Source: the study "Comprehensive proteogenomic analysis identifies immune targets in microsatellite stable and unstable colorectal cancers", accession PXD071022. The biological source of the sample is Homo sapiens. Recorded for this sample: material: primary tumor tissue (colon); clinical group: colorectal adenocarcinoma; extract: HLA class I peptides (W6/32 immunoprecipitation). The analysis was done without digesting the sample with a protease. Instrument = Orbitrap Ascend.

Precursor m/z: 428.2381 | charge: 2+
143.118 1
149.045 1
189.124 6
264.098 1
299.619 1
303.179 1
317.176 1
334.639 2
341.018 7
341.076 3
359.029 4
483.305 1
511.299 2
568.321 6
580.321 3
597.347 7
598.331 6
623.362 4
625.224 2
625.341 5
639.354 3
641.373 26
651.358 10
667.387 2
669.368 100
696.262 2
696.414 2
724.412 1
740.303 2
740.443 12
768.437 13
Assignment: SVAPRSAPA
Estimated probability: 0.80
Next best: SRVAPGTPA [0.20]
Labelled peaks, taking the likeliest candidate: b7 669.368, a7 641.373, y8 768.437, b7-H2O 651.358, b6 598.331, b6-H2O 580.321, b5 511.299, a5 483.305